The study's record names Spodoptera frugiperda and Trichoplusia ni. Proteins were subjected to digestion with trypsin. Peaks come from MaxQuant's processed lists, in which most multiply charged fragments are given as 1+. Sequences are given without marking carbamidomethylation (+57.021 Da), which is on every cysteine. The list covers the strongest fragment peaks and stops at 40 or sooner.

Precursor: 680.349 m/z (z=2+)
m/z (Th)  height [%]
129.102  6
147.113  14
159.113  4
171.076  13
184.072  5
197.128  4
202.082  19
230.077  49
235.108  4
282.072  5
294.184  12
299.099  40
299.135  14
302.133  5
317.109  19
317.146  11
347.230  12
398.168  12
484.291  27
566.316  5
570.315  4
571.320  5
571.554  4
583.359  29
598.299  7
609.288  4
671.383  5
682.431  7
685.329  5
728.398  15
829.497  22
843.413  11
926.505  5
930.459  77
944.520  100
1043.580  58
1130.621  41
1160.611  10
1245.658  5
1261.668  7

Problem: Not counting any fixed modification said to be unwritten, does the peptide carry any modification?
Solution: No modifications to list.

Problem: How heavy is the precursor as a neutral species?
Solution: The expression (m/z − 1.00728) × 2 evaluates to 1358.683 Da.

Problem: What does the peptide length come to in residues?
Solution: Residues: 12.

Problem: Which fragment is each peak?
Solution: 147.113: y1; 347.230: y3; 484.291: y4; 583.359: y5; 682.431: y6; 829.497: y7; 944.520: y8; 1043.580: y9; 1130.621: y10; 1245.658: y11; 230.077: b2; 317.109: b3; 129.102: y1-H2O; 926.505: y8-H2O; 299.099: b3-H2O; 398.168: b4-H2O; 598.299: b11-H2O^2+; 202.082: a2; 302.133: int DSV

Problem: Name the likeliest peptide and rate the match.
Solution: NDSVDFVVHSLK [0.99]

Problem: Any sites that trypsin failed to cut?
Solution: None were missed.